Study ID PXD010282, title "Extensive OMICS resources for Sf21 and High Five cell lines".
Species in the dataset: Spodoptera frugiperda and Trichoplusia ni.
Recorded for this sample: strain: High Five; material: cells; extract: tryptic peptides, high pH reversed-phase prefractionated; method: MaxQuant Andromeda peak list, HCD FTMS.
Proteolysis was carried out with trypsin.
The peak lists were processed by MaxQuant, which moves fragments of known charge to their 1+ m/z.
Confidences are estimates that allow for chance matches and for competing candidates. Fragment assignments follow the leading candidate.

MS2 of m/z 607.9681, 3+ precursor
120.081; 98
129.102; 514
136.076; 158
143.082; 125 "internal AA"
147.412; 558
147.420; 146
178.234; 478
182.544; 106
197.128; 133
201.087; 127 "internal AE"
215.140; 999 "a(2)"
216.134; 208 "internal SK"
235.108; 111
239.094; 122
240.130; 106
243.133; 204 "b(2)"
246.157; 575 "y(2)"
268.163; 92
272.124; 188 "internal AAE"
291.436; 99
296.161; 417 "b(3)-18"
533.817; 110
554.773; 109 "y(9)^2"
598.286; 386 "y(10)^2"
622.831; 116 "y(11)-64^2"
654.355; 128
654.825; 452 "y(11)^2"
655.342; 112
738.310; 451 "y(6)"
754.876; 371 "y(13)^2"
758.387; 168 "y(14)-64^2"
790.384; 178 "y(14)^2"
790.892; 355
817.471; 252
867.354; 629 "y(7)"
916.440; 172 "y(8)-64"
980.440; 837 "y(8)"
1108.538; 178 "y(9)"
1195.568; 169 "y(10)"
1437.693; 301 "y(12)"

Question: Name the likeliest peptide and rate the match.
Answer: ELAAEISKLETEM[+15.9949]DAR
Match confidence: 99%

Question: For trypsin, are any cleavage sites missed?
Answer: 1 found, after K8.

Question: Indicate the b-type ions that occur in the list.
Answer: b2.

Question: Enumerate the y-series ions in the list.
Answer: y2, y6, y7, y8, y9, y10, y11, y12, y13 and y14.

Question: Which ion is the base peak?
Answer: The peak at m/z 215.140 is a(2): the first 2 residues (EL), charge 1+, minus CO.